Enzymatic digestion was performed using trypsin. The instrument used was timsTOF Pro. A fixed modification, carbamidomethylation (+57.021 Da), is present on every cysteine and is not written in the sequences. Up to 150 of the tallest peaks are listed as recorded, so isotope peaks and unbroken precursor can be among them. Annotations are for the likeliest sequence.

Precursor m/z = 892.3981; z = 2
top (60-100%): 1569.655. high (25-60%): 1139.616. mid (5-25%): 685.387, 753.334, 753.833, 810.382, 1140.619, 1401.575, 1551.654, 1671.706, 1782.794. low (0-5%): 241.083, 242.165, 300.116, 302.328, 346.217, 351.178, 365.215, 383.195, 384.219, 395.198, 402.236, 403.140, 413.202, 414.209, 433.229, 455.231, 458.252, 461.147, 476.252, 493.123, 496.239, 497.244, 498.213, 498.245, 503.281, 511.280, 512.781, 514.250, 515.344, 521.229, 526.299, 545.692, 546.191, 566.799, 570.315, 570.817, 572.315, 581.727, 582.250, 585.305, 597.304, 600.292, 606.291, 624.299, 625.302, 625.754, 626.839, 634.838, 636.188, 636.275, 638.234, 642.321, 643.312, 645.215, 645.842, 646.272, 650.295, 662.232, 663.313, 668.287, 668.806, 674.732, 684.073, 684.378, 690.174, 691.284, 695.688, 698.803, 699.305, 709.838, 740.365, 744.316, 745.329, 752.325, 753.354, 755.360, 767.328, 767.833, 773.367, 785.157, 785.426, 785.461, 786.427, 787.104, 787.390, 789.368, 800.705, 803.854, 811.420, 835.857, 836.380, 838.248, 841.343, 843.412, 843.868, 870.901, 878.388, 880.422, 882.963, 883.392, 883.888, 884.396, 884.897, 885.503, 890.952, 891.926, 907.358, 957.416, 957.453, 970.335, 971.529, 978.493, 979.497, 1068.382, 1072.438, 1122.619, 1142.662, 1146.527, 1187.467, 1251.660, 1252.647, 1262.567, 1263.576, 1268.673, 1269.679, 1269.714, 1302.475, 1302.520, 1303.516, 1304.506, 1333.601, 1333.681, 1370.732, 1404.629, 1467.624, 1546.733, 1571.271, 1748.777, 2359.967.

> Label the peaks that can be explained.
b4-H2O 365.215, internal PAVD 383.195, y4-H2O 384.219, y4 402.236, internal DDDM[Oxidation] 493.123, y5 503.281, y6 663.313, y15-CH4SO^2+ 803.854, y7 810.382, y15^2+ 835.857, prec-H2O^2+ 883.392, prec-H2O^2+ 13C 883.888, y8 957.416, y9 1072.438, y10 1187.467, y12 1401.575, y14-H2O 1551.654, y14 1569.655

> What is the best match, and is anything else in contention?
LTPAVDDDM[Oxidation]FCTGPTK, confident

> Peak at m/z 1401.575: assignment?
m/z 1401.575 is identified as y12, representing the last 12 residues (VDDDMFCTGPTK), charge 1+.